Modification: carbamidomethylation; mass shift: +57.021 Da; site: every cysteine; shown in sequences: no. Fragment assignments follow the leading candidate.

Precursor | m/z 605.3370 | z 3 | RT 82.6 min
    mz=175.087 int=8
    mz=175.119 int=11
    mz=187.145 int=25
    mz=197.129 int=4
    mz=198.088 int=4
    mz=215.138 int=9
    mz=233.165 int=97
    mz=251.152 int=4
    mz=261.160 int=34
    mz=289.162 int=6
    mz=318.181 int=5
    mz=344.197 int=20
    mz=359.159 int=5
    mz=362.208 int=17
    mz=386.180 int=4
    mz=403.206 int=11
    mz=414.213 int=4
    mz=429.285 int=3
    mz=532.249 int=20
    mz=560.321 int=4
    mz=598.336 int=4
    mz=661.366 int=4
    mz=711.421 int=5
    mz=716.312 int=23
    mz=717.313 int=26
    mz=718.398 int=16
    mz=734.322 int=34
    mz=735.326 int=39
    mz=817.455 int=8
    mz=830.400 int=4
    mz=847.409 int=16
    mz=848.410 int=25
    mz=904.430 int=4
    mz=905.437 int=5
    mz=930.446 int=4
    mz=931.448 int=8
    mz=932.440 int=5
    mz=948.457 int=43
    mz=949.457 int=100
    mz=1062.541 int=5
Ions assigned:
ion	m/z
y1	175.12
y8	817.46
b6	711.42
y5	560.32
b5	598.34
b3	414.21
b2	251.15
y6	661.37
What it could be: {"LHYLALGGTAVGTGLNTR": "90%"}
Calculated monoisotopic mass: 1812.9846 Da; Intensity explained: 7%; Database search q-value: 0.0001; Order not shown by the fragments: L1-H2, L4-A5, G7-A10, V11-G12, G14-T17

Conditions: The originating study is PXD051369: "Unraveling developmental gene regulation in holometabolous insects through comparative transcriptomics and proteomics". Derived from Bombyx mori. Recorded for this sample: material: whole animal; time: egg, freshly laid (white); stage: egg. Protease: trypsin. Which instrument and fragmentation? Orbitrap Exploris 480 and HCD.